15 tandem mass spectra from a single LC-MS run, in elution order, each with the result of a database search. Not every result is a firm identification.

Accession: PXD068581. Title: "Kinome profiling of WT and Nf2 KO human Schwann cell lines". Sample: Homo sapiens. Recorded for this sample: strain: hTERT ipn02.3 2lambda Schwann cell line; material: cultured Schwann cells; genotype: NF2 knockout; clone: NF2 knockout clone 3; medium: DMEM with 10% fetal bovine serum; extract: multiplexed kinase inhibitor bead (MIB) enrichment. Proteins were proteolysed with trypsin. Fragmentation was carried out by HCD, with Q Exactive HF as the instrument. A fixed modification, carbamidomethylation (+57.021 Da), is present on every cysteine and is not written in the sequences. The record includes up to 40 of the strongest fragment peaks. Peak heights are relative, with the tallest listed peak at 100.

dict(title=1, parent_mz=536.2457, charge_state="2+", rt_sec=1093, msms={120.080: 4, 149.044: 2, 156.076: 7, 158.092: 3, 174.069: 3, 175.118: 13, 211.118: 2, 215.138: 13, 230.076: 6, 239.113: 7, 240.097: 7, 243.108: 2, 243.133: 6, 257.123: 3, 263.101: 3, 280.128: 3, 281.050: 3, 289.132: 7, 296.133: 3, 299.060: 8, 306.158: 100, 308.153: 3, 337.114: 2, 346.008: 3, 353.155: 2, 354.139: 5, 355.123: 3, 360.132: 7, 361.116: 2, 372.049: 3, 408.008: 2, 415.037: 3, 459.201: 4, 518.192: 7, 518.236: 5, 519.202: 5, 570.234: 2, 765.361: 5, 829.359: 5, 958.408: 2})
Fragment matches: y1 (156.076), a2 (215.138), y2-CH4SO (239.113), b2 (243.133), y3-CH4SO (296.133), y3 (360.132), y4 (459.201), y5-NH3 (570.234), y8-CH4SO (765.361), y8 (829.359), y9 (958.408)
Possible peptides: {"LEGGQQVGM[Oxidation]H": "highly likely, 85%"}
Chemical formula: C43H70N14O16S
Share of listed intensity explained: 22%
Cleavages seen: 5 of 9

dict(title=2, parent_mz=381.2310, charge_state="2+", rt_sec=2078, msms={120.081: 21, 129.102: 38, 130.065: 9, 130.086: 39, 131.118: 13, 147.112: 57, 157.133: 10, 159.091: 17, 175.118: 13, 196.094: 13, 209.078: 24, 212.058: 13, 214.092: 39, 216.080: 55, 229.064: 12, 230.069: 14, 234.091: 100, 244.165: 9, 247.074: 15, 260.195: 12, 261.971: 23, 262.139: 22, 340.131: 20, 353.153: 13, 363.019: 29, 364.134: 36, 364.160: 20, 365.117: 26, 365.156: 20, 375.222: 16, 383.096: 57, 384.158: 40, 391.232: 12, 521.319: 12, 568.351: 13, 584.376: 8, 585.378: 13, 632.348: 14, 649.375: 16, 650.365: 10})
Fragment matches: y1-H2O (129.102), y1-NH3 (130.086), y1 (147.112), a2 (157.133), y2 (260.195), y6-CH4SO (584.376)
Possible peptides: {"IAGM[Oxidation]LLK": "less likely, 35%"}

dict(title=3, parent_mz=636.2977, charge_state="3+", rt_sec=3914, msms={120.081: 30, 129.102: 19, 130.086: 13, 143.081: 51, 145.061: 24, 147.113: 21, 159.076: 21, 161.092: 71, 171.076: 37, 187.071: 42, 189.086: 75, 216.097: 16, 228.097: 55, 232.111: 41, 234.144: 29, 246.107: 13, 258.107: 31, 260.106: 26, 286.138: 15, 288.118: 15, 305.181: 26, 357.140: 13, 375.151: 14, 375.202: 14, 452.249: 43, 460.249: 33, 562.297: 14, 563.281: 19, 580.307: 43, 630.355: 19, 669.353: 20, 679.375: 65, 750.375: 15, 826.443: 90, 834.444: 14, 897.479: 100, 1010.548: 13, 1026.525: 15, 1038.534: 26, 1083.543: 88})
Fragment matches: F immonium (120.081), b2 (145.061), b3 (216.097), y4 (460.249), y6 (630.355), y8 (834.444), y10 (1038.534)
Possible peptides: {"SGAQSGPM[Oxidation]HGFGFGLPTSR": "highly likely, 85%"}
Chemical formula: C82H123N25O26S
Share of listed intensity explained: 12%
Cleavages seen: 6 of 18

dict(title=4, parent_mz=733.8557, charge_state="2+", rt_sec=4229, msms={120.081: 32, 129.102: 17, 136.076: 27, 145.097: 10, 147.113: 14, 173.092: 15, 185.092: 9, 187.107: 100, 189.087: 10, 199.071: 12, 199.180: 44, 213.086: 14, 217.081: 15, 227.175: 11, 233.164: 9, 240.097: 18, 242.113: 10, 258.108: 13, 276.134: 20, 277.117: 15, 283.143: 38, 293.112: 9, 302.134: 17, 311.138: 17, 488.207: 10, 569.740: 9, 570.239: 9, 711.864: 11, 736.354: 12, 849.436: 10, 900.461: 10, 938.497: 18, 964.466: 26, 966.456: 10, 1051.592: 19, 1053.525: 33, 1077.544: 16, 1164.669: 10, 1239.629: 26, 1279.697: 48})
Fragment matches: y1-H2O (129.102), a2 (145.097), y1 (147.113), b2 (173.092), b3-H2O (242.113), y6 (736.354), y7 (849.436), y8-CH4SO (900.461), y8 (964.466), y9 (1077.544)
Possible peptides: {"ATSELDLEM[Oxidation]EALK with an M+1 precursor": "highly likely, 90%"}
Chemical formula: C61H104N14O25S
Share of listed intensity explained: 18%
Cleavages seen: 6 of 12

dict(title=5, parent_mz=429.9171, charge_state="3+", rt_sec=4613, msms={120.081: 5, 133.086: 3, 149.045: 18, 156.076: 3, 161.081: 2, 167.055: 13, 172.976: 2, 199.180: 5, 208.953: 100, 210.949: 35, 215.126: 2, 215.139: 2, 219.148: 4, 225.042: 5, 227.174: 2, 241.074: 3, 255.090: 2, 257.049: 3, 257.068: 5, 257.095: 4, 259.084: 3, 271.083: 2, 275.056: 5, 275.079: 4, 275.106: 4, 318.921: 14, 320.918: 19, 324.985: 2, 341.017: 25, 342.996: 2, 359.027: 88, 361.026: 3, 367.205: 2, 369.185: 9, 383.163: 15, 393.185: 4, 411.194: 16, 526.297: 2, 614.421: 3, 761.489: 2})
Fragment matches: none made
Possible peptides: no confident match

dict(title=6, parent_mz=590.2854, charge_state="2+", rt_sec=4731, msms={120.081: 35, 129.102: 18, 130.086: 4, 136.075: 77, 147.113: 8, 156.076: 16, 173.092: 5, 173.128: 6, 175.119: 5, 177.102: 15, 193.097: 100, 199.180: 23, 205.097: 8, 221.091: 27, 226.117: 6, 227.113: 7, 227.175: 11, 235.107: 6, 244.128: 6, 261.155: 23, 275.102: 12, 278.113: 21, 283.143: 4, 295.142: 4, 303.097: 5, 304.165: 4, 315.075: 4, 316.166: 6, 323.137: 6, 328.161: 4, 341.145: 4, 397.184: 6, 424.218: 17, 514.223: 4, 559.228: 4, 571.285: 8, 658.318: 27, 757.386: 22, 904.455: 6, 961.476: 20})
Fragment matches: F immonium (120.081), Y immonium (136.075), y1 (156.076), a2 (199.180), internal ATA-H2O (226.117), y2 (227.113), b2 (227.175), internal ATA (244.128), y3 (328.161), y5 (514.223)
Possible peptides: {"LLEFYDATAH": "more likely than not, 75%"}

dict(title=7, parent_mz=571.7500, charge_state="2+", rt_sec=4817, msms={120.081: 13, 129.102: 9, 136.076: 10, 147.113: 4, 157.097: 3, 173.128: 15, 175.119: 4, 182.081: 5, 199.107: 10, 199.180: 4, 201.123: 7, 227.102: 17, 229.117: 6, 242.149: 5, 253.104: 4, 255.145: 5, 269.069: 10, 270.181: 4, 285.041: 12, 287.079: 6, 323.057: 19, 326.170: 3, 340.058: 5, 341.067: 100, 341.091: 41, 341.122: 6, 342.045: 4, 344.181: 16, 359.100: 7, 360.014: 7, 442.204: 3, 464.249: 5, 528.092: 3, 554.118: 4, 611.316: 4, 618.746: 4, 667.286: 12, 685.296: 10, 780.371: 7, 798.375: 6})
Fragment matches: Y immonium (136.076), y1 (182.081), b5 (442.204)
Possible peptides: {"NGGNVLQM[Oxidation]MY": "less likely, 25%", "NGGNVLQMM[Oxidation]Y": "less likely, 25%"}
Same sequence; the site is what is uncertain.

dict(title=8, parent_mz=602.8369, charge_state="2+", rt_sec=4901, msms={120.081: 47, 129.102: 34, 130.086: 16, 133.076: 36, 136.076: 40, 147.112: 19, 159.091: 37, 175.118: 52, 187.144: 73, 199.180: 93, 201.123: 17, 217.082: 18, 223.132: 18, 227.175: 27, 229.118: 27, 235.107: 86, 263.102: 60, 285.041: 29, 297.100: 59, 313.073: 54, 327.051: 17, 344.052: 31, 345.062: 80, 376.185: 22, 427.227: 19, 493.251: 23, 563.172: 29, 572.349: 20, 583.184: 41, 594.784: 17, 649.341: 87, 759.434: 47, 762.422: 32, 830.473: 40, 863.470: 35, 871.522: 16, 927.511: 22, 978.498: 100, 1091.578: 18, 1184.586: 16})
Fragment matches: F immonium (120.081), y1 (175.118), a2 (199.180), b2 (227.175), y5 (493.251), y7 (649.341), y8 (762.422), y9 (863.470), y10 (978.498), y11 (1091.578)
Possible peptides: {"IIDTLGVGGFGR": "almost certain, 99%"}
Chemical formula: C54H89N15O16
Share of listed intensity explained: 33%
Cleavages seen: 7 of 11

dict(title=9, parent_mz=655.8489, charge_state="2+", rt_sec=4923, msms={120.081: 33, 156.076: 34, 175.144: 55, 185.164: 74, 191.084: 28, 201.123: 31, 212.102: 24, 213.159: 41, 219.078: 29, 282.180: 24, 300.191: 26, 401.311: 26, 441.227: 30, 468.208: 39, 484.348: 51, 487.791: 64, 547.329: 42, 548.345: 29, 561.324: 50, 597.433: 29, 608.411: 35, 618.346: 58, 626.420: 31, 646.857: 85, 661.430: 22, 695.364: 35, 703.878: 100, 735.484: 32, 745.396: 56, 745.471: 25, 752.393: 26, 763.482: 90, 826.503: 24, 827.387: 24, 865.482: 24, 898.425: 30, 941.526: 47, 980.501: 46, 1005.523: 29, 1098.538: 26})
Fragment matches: y1 (156.076), a2 (185.164), b2 (213.159), b3-H2O (282.180), b3 (300.191), y7 (827.387), y8 (898.425), y10 (1098.538)
Possible peptides: {"LVSLASEVQDLH": "highly likely, 85%"}
Chemical formula: C57H95N15O20
Share of listed intensity explained: 17%
Cleavages seen: 5 of 11

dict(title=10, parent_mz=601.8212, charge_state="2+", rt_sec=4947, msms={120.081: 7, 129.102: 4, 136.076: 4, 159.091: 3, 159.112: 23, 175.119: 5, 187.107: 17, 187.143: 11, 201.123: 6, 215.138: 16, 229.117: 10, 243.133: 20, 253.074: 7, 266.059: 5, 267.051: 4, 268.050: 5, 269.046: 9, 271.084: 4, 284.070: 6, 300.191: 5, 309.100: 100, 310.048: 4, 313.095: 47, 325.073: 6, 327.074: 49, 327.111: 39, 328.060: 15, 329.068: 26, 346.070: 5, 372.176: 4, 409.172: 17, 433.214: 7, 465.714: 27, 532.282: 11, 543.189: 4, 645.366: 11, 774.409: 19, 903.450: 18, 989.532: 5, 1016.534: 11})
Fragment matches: a2 (159.112), y1 (175.119), b2 (187.107), b3 (300.191), internal LEE (372.176), y4 (433.214), y5 (532.282), y6 (645.366), y7 (774.409), y8 (903.450), y9 (1016.534)
Possible peptides: {"SVLEELVNSGR": "almost certain, 99%"}
Chemical formula: C50H87N15O19
Share of listed intensity explained: 22%
Cleavages seen: 7 of 10

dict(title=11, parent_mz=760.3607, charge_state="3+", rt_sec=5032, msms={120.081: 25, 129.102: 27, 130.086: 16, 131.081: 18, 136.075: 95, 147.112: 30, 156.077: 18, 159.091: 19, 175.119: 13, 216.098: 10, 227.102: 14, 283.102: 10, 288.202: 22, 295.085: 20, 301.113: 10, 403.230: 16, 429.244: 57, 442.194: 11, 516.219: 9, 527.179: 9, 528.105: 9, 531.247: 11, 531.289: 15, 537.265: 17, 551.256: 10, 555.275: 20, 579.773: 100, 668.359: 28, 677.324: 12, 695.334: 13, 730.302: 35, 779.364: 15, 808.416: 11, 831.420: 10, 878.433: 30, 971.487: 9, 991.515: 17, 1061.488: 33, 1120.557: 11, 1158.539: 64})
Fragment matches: y1-H2O (129.102), y1-NH3 (130.086), a2 (131.081), Y immonium (136.075), y1 (147.112), internal GGT (216.098), internal PE (227.102), y4 (429.244), b5 (442.194), y9 2+ (531.247), internal PEGGTI (555.275), y10 2+ (579.773), b8-H2O (695.334), internal PPENYE (730.302), b9-H2O (808.416), b10-H2O (971.487), y9 (1061.488), y10 (1158.539)
Possible peptides: {"SAPEGGTIIYMPPENYEPGQK with an M+1 precursor": "highly likely, 90%"}
Chemical formula: C101H152N24O34S
Share of listed intensity explained: 62%
Cleavages seen: 5 of 20

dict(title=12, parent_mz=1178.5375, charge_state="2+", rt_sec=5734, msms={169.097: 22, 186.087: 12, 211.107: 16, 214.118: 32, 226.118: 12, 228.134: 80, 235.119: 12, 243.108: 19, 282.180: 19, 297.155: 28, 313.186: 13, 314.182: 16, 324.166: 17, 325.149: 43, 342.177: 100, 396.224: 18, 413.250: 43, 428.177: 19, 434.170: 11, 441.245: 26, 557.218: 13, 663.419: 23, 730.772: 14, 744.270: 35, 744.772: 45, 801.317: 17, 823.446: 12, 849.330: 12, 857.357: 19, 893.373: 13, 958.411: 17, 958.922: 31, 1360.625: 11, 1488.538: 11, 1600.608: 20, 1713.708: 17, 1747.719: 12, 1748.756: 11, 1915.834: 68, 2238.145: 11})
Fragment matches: internal PA (169.097), internal QG (186.087), b2-NH3 (211.107), internal GGV (214.118), internal PAG (226.118), b2 (228.134), internal PH (235.119), internal QGG (243.108), a4 (314.182), b4-H2O (324.166), b4-NH3 (325.149), b4 (342.177), a5 (413.250), internal PAGSD (428.177), b5 (441.245), internal PAGSDE (557.218), y6 (663.419), y7 (823.446), y17 (1915.834)
Possible peptides: {"VQGGVPAGSDEYEDECPHLIAL": "highly likely, 90%"}
Chemical formula: C101H154N26O37S
Share of listed intensity explained: 60%
Cleavages seen: 5 of 21

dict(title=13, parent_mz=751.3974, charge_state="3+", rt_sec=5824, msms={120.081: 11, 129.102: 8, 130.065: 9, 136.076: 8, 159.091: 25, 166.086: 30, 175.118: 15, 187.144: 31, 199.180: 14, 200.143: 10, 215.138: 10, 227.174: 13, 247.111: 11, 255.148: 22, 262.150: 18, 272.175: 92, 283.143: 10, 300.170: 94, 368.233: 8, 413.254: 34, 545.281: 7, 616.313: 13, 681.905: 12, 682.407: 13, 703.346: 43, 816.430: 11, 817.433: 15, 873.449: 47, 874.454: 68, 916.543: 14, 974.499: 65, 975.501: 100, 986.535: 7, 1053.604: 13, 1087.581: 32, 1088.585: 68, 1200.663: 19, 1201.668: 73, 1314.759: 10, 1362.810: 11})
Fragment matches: y1 (175.118), b2 (247.111), y12 2+ (681.905), y12 2+ M+1 (682.407), y8 (916.543), y9 (1053.604), y12 (1362.810)
Possible peptides: {"VM[Oxidation]ENSQNAPLVHATLETLLR": "more likely than not, 75%"}

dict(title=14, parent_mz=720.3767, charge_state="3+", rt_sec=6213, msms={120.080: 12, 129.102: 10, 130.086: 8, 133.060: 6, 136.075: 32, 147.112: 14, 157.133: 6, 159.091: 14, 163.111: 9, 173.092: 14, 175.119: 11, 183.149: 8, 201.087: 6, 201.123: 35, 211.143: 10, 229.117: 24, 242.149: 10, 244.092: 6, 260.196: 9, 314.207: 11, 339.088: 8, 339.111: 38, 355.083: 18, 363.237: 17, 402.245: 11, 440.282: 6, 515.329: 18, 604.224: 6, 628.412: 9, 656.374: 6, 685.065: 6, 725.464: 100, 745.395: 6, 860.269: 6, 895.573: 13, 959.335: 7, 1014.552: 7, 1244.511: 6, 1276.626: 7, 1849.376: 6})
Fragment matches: y1 (175.119), internal LP-CO (183.149), a2 (201.123), internal LP (211.143), b2 (229.117), internal DQ (244.092), a3 (314.207), y6 2+ (363.237), y3 (402.245), y4 (515.329), y5 (628.412), y6 (725.464), y8 (895.573)
Possible peptides: {"DLIDQSQSSGSGSGLPLLVQR with an M+2 precursor": "highly likely, 90%"}
Chemical formula: C90H153N27O34
Share of listed intensity explained: 49%
Cleavages seen: 7 of 20

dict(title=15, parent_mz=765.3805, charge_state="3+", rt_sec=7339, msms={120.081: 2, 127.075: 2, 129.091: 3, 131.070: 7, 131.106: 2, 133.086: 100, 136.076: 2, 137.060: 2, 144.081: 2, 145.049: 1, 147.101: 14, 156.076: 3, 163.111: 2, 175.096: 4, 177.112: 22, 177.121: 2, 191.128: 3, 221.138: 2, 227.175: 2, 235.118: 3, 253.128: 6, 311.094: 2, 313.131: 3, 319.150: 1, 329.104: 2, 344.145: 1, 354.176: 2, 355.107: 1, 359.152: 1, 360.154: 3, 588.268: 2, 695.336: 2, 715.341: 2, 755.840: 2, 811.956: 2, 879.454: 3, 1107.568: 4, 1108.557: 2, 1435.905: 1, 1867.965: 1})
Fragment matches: F immonium (120.081), y1 (156.076), y2-H2O (235.118), y2 (253.128), y3 (354.176), b6 (695.336), y6 (715.341), b8 (879.454), b10 (1107.568)
Possible peptides: {"VTDHLEALIDPFDLDVFTPH": "highly likely, 90%"}
Chemical formula: C106H156N24O33
Share of listed intensity explained: 11%
Cleavages seen: 7 of 19